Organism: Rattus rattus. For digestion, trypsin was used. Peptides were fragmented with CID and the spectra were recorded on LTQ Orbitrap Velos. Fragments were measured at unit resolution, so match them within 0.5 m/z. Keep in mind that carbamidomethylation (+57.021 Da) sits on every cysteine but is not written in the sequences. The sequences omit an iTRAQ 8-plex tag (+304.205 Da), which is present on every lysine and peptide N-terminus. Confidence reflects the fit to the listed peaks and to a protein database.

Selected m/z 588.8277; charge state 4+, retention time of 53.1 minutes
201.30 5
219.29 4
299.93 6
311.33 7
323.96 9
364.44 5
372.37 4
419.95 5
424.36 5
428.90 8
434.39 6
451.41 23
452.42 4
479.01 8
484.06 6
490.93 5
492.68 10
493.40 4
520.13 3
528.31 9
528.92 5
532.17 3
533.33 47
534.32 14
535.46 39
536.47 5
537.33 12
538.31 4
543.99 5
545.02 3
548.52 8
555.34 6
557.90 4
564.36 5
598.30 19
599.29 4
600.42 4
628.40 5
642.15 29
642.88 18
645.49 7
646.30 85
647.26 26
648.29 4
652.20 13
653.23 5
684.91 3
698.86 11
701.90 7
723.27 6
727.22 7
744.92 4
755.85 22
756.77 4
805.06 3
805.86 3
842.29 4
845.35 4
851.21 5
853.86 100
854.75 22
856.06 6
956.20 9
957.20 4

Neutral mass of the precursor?
The value is 2351.282 Da, the product of (m/z − 1.00728) and 4.

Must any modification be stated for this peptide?
Yes, it is modified: oxidation on M14.

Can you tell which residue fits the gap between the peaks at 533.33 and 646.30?
The residue matching the gap of 112.97 is leucine or isoleucine (L/I), residue mass 113.08.

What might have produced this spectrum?
EVIPVNILDAQEEM(+15.99)K
Probability: 99%
Other possibilities: none found

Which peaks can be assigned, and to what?
451.41 y1 | 452.42 y1 isotope | 492.68 y5++ | 528.31 y6++ | 533.33 b2 | 534.32 b2 isotope | 535.46 b7++ | 598.30 y2 | 599.29 y2 isotope | 642.15 y8++ | 646.30 b3 | 647.26 b3 isotope | 698.86 y9++ | 727.22 y3 | 755.85 y10++ | 853.86 y12++

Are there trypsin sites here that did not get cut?
Zero.